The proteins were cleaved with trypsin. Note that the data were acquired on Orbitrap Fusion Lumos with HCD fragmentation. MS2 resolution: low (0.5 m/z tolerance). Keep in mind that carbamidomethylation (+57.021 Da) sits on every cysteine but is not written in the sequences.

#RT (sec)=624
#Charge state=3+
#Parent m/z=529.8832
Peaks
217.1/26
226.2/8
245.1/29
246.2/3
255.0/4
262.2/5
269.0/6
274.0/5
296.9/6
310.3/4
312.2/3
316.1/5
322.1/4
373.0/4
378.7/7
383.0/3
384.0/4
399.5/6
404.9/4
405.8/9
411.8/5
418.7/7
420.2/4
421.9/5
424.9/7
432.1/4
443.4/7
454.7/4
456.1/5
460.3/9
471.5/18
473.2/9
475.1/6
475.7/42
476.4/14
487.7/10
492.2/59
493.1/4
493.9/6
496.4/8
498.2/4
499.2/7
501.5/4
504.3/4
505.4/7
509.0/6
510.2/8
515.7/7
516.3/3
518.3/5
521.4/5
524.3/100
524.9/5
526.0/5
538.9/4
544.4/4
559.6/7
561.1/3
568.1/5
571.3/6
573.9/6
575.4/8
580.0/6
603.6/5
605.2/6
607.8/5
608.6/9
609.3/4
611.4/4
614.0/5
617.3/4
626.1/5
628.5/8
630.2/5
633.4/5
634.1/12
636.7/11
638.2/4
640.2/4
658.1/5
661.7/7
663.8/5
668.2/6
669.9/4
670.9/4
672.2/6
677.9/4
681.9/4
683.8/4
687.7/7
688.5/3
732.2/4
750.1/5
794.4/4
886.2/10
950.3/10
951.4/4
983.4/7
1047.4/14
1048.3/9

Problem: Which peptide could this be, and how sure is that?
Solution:
1. DEAGPAPPCM[+15.9949]M[+15.9949]HSR (confidence 99%)

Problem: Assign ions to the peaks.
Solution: a2 at 217.1, b2 at 245.1, y2 at 262.2, b3 at 316.1, y7++ at 475.7, y10++ at 608.6, y11++ at 636.7, b7 at 638.2, y7 at 950.3, y7 M+1 at 951.4, y8 at 1047.4, y8 M+1 at 1048.3

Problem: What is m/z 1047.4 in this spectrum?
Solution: m/z 1047.4 represents y8, namely the last 8 residues (PPCMMHSR), charge 1+.

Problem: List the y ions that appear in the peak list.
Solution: y2, y7, y8, y10 and y11.